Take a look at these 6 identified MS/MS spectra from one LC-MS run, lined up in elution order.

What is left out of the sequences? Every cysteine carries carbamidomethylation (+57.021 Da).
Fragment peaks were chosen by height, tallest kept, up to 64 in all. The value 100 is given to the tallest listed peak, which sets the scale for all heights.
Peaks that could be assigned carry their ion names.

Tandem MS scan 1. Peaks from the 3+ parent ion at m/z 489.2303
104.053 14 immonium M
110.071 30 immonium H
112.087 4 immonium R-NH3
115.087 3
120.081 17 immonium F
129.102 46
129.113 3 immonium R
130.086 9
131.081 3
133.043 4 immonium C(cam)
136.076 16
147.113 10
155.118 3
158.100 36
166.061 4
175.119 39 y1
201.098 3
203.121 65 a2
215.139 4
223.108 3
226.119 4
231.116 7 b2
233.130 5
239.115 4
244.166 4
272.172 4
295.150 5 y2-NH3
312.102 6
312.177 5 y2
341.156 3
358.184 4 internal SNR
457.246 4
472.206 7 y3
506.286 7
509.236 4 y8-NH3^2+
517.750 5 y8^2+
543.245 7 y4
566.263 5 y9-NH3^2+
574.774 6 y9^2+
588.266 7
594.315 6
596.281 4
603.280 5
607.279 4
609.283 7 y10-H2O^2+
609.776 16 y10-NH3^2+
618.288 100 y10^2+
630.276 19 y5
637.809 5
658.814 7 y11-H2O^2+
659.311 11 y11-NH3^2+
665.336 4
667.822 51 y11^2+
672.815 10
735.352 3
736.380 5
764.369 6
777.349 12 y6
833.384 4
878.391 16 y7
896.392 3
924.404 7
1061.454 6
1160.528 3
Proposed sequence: MVSNRTFSACHR
Conf.: confident, 99%
Alternative assignments: none close

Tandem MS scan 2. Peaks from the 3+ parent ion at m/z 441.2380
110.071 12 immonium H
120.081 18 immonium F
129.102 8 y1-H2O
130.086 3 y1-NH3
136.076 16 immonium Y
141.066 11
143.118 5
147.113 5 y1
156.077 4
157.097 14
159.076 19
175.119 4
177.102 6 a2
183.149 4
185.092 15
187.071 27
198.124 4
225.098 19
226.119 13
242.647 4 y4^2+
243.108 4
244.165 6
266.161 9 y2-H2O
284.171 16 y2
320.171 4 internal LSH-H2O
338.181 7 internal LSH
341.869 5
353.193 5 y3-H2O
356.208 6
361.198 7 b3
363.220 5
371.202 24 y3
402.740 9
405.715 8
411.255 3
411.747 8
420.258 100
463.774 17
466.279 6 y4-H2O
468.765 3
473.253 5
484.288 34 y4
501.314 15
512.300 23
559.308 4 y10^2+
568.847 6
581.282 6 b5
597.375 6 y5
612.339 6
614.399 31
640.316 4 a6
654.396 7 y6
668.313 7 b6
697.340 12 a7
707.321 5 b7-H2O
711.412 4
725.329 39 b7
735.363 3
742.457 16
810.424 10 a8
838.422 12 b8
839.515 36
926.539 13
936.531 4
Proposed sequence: GFRYGSGLLSHK
Conf.: confident, 99%
Alternative assignments: none close

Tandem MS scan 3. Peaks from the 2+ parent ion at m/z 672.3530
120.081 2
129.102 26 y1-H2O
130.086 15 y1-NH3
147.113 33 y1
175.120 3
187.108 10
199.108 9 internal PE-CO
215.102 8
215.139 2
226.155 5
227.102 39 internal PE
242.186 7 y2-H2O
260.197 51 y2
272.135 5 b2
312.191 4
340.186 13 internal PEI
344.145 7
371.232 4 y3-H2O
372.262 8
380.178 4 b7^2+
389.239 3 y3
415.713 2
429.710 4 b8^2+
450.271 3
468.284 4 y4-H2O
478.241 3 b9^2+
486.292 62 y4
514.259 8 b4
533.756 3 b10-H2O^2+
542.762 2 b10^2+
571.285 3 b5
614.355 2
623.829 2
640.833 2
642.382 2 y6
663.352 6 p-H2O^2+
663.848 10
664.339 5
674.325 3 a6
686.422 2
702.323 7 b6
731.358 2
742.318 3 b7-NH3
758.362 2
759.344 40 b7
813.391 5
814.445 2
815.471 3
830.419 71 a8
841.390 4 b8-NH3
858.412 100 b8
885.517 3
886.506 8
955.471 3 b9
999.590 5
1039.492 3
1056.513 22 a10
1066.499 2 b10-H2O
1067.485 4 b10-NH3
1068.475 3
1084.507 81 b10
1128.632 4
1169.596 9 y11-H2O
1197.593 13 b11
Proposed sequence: RDIEGMGVPEIK
Conf.: confident, 99%
Alternative assignments: none close

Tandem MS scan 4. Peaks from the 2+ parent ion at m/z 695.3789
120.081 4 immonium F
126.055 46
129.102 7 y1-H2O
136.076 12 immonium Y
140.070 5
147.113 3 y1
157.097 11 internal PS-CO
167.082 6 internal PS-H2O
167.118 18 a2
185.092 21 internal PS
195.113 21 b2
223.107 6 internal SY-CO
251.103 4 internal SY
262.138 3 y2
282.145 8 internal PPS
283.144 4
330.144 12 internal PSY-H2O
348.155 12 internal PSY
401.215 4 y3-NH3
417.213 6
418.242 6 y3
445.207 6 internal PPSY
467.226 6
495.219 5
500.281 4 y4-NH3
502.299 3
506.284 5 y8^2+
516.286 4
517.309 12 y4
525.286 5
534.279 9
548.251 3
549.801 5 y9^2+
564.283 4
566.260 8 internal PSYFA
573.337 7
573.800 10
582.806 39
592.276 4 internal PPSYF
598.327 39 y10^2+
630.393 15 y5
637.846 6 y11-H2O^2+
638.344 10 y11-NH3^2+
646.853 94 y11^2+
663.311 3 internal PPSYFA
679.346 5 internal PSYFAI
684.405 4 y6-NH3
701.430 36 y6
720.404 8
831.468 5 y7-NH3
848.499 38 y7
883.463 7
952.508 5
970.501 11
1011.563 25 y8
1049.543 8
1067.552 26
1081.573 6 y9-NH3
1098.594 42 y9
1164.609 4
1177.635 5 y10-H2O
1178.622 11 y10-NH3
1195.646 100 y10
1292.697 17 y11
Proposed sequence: PPPSYFAIVRDK
Conf.: confident, 99%
Alternative assignments: none close

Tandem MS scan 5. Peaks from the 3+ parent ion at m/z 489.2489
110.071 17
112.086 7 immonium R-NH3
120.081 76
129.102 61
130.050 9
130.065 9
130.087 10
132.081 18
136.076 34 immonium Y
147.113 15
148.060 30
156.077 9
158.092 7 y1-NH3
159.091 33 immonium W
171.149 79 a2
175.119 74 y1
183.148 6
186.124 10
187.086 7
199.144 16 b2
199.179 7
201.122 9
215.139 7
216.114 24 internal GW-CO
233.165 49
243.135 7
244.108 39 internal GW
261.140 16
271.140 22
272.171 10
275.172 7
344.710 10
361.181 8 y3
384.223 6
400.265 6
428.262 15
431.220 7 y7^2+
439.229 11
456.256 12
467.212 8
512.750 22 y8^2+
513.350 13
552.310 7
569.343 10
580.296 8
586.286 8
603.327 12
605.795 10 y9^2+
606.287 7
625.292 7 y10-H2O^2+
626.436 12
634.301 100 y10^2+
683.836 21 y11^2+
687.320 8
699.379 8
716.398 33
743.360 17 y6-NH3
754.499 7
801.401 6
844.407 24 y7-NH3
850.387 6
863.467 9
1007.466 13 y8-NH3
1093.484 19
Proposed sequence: VVGWYTGWRADR
Conf.: confident, 99%
Alternative assignments: none close

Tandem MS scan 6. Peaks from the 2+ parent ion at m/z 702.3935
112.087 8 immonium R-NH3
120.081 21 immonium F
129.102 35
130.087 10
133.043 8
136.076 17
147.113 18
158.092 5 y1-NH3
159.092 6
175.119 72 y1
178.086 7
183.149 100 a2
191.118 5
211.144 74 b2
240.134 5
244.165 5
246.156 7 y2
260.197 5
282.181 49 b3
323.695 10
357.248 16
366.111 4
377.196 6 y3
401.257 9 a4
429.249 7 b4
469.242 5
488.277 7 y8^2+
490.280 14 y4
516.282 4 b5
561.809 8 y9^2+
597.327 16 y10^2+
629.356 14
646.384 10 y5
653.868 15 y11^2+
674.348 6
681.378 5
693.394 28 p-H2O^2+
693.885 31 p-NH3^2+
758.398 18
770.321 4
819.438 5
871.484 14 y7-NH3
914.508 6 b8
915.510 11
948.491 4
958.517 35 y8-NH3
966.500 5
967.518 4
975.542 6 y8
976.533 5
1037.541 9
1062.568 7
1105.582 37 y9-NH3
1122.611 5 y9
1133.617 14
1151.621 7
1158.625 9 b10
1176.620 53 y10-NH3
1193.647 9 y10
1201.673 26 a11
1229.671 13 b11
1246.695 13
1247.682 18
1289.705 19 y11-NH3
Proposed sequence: PLAFSIERIMAR
Conf.: confident, 99%
Alternative assignments: none close

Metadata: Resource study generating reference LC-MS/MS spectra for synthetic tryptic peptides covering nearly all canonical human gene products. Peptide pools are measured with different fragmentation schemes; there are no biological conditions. Conditions of this sample: run type: standard. How were the ions fragmented? By HCD. Source: synthetic peptides.